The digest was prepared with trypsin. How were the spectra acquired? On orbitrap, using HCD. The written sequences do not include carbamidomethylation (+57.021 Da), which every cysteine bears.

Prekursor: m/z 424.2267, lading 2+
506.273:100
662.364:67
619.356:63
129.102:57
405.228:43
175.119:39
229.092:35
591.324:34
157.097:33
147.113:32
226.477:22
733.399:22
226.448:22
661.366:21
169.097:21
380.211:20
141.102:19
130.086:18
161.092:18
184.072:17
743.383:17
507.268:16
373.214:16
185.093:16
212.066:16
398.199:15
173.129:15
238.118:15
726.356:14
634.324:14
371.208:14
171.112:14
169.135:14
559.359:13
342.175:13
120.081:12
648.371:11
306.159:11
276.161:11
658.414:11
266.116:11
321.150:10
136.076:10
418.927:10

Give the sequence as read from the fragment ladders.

The precursor m/z of 424.2267 at charge 2+ translates to a neutral mass of 846.439 Da.

y ladder as read from the C-terminus, with water plus a proton (19.018) as the base:
y1 175.119: +156.101 = R
y2 306.159: +131.040 = M
y3 405.228: +99.069 = V
y4 506.273: +101.045 = T
y5 619.356: +113.083 = L/I
y6 733.399: +114.043 = N
From: last y ion; to: whole peptide (MH+); difference: 114.05 = N

Start at 1.007 (a proton) and follow the b series from the N-terminus:
b2 229.092: +228.085 = a gap (could be M + P, or N + N, in either order)
b3 342.175: +113.083 = L/I

Result: NNLTVMR, 846.438 Da (calculated). These steps cannot tell L from I.

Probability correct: 99%
Identified fragments:
- y_1, 175.119
- b_2-NH3, 212.066
- b_2, 229.092
- y_2, 306.159
- b_3, 342.175
- y_3, 405.228
- y_4, 506.273
- y_5, 619.356
- y_6, 733.399